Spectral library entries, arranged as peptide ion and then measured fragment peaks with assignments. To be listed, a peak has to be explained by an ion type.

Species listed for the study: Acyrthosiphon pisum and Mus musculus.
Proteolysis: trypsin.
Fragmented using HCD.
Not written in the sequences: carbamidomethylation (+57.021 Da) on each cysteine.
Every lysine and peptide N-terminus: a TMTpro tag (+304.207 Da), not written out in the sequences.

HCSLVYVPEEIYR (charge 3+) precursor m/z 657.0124
806.404 <999> <y6+>;
345.172 <584> <b3++>;
1068.537 <445> <y8+>;
401.714 <380> <b4++>;
392.709 <333> <b4-H2O++>;
336.167 <331> <b3-H2O++>;
905.473 <206> <y7+>;
442.274 <204> <b1+>;
301.656 <188> <b2++>;
136.076 <187> <imm(Y)>;
451.248 <168> <b5++>;
1167.605 <160> <y9+>;
580.309 <157> <y4+>;
802.420 <148> <b4+>;
901.489 <142> <b5+>;
356.145 <138> <int PEE>;
290.662 <132> <y4++>;
689.336 <131> <b3+>;
175.119 <126> <y1+>;
709.352 <124> <y5+>;
403.706 <106> <y6++>;
221.640 <84> <b1++>;
789.378 <76> <y6-NH3+>;
469.229 <69> <int PEEI>;
227.103 <65> <int PE>;
235.144 <57> <int VY-CO>;
110.071 <55> <imm(H)>;
774.426 <51> <a4+>;
671.326 <47> <b3-H2O+>;
1064.553 <47> <b6+>;
414.279 <47> <a1+>;
451.268 <46> <y3+>;
602.304 <46> <b2+>;
321.156 <38> <y2-NH3+>;
199.108 <38> <int PE-CO>;
1280.689 <34> <y10+>;
263.139 <32> <int VY>;
338.183 <29> <y2+>;
305.215 <29> <tag ion>;
784.410 <28> <b4-H2O+>;
632.293 <23> <int PEEIY>;
661.341 <22> <a3+>;
873.495 <21> <a5+>;
1367.723 <20> <y11+>;
532.780 <20> <b6++>
Conf.: 99%

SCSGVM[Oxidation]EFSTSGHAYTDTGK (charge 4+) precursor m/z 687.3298
696.331 <999> <b4+>;
795.399 <636> <b5+>;
508.342 <375> <y2+>;
110.071 <312> <imm(H)>;
825.464 <258> <y5+>;
120.081 <232> <imm(F)>;
609.389 <225> <y3+>;
988.528 <224> <y6+>;
767.404 <196> <a5+>;
1059.565 <187> <y7+>;
724.416 <177> <y4+>;
451.320 <171> <y1+>;
277.085 <158> <int M[Oxidation]E>;
639.309 <157> <b3+>;
764.882 <110> <y12++>;
552.278 <92> <b2+>;
136.076 <90> <imm(Y)>;
305.214 <85> <tag ion>;
392.247 <76> <b1+>;
838.416 <75> <y13++>;
259.075 <70> <int M[Oxidation]E-H2O>;
1071.476 <65> <b7+>;
678.320 <57> <b4-H2O+>;
249.090 <57> <int M[Oxidation]E-CO>;
942.435 <51> <b6+>;
970.517 <50> <y6-H2O+>;
755.876 <50> <y12-H2O++>;
598.815 <50> <y8++>;
902.937 <48> <y14++>;
721.364 <46> <y11++>;
706.406 <44> <y4-H2O+>;
668.334 <42> <a4+>;
424.154 <41> <int M[Oxidation]EF>;
670.842 <40> <y10++>;
209.103 <37> <int HA>;
893.932 <35> <y14-H2O++>;
282.120 <34> <int SGH>;
807.453 <34> <y5-H2O+>
Conf.: 99%